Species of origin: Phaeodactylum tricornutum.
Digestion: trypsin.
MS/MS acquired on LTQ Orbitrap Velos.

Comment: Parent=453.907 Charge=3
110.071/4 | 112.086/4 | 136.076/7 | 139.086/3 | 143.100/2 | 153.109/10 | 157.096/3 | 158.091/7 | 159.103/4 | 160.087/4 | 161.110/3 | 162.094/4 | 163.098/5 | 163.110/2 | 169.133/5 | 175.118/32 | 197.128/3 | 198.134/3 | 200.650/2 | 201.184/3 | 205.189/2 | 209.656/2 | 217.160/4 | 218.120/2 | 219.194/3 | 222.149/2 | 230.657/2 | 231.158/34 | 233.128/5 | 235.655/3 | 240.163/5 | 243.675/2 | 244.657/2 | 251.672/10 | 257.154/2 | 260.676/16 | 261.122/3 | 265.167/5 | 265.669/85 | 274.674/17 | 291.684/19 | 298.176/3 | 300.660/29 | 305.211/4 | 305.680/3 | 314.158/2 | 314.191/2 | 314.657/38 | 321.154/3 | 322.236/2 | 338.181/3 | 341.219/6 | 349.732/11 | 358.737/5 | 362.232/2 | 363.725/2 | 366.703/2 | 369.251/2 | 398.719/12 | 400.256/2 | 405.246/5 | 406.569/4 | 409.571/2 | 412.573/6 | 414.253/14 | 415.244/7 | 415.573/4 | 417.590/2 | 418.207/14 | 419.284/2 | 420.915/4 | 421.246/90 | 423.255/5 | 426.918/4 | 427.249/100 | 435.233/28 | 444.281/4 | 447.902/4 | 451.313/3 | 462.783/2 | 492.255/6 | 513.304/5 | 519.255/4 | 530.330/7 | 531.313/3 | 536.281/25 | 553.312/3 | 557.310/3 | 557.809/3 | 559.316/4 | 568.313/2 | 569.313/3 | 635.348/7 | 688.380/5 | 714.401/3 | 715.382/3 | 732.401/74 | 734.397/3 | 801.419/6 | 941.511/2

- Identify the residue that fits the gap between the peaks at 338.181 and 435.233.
  The two peaks differ by 97.052; this matches proline (P), residue mass 97.053.

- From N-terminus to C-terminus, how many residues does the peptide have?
  8 residues in total.

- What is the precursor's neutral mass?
  1358.699 Da, calculated as (m/z − 1.00728) × 3.

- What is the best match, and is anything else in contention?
  [iTRAQ8plex]-RS[Phospho]PVTPYR
Conf.: 99%
Other contenders: none in contention

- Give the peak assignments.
  imm(R-NH3) 112.086, imm(Y) 136.076, y1-NH3 158.091, internal-PV-CO 169.133, y1 175.118, internal-PV 197.128, y3++ 218.120, b1++ 231.158, internal-PY-CO 233.128, internal-PY 261.122, b2-H3PO4++ 265.669, internal-PVT 298.176, intact tag 305.211, b2++ 314.657, y2-NH3 321.154, y2 338.181, y6++ 366.703, b5-H3PO4++ 414.253, y3-NH3 418.207, p-H3PO4+++ 421.246, y3 435.233, p-H2O+++ 447.902, b6-H3PO4++ 462.783, y4-NH3 519.255, b2-H3PO4 530.330, y4 536.281, y5 635.348, y6 732.401, y7-H3PO4 801.419